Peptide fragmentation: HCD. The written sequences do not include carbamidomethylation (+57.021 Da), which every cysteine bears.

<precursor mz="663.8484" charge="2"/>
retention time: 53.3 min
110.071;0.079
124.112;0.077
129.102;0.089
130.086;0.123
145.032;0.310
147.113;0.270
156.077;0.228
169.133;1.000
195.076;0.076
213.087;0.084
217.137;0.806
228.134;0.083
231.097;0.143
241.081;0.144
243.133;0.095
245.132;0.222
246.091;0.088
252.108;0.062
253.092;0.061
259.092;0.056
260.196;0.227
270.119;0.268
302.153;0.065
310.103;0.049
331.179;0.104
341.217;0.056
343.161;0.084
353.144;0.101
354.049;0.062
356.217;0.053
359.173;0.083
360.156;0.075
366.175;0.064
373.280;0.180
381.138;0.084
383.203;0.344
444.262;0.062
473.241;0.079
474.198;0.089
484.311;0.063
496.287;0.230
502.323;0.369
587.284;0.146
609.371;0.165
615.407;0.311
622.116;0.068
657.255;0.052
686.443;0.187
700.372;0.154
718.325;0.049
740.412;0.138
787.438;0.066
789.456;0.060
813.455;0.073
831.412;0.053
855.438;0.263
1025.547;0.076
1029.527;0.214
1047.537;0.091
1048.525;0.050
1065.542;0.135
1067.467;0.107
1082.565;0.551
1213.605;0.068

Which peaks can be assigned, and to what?
110.071: imm(H), 156.077: y1+, 217.137: a2+, 228.134: int(LN), 245.132: b2+, 246.091: int(MGG), 252.108: y2-H2O+, 253.092: y2-NH3+, 270.119: y2+, 302.153: b3+, 331.179: a4+, 341.217: int(ILN), 343.161: int(GGLD), 359.173: b4+, 360.156: int(LDM), 366.175: y3-NH3+, 383.203: y3+, 473.241: int(LDML), 496.287: y4+, 587.284: b6+, 609.371: y5+, 718.325: b7+, 740.412: y6+, 831.412: b8+, 855.438: y7+, 1025.547: y9+, 1065.542: y10-NH3+, 1082.565: y10+, 1213.605: y11+

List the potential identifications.
LMGGLDMLILNH
Certainty: 99%
Other possibilities: nothing close

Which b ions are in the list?
b2, b3, b4, b6, b7 and b8.

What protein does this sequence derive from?
11-beta-hydroxysteroid dehydrogenase 1 (HSD11B1, P28845), residues 109 to 120.

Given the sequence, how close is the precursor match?
Computed m/z 663.8491, giving -1.0 ppm error.